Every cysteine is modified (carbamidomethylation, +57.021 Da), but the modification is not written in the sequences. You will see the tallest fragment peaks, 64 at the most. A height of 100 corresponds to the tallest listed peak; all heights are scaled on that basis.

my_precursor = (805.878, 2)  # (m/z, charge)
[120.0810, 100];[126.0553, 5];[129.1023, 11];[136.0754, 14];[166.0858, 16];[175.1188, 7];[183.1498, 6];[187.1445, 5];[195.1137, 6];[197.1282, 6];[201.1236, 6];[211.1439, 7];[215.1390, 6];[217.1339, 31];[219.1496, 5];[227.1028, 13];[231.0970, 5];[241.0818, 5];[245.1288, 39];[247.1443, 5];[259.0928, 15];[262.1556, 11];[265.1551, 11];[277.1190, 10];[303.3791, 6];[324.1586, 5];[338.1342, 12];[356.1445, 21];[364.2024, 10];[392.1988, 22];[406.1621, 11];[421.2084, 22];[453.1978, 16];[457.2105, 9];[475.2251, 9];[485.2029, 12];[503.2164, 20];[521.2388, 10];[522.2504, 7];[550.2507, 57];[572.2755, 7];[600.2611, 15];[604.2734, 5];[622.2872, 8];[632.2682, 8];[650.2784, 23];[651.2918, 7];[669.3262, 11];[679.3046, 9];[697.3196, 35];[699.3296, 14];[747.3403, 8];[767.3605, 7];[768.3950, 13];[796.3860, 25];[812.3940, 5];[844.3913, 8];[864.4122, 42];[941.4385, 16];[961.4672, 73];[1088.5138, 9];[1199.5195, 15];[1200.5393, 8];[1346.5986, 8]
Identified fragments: {"166.0858": "y1 +F", "265.1551": "y2 +V", "767.3605": "y6", "864.4122": "y7 +P", "961.4672": "y8 +P", "259.0928": "b2 +EE", "356.1445": "b3 +P", "503.2164": "b4 +F", "650.2784": "b5 +F", "747.3403": "b6 +P", "844.3913": "b7 +P", "941.4385": "b8 +P", "1199.5195": "b10 +EE", "1346.5986": "b11 +F", "247.1443": "y2-H2O", "241.0818": "b2-H2O", "338.1342": "b3-H2O", "485.2029": "b4-H2O", "632.2682": "b5-H2O", "231.0970": "a2", "622.2872": "a5", "195.1137": "internal PP", "217.1339": "internal PF-CO", "227.1028": "internal EP", "245.1288": "internal PF", "277.1190": "internal EF", "392.1988": "internal PFF", "406.1621": "internal EEF", "421.2084": "internal PPPE", "453.1978": "internal PPEE", "521.2388": "internal EPFF", "550.2507": "internal PPPEE", "697.3196": "internal PPPEEF", "120.0810": "Imm-F"}
Call: EEPFFPPPEEFVF
ID confidence: 0.99
Molecular formula: C81H103N13O22
Monoisotopic mass: 1609.7341 Da
Intensity explained: 73%
Bond coverage: 10 of 12
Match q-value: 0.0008
Species: Homo sapiens
Measured neutral mass: 1609.741 Da
Cleavage: one end was not made by the enzyme
Stretches of unproven order: none

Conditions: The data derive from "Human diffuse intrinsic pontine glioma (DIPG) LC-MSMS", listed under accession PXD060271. The sample derives from Homo sapiens. Conditions of this sample: material: cells; extract: anti-Flag immunoprecipitation. The peptides come from proteins digested with trypsin. Recorded with HCD fragmentation (instrument: Q Exactive HF).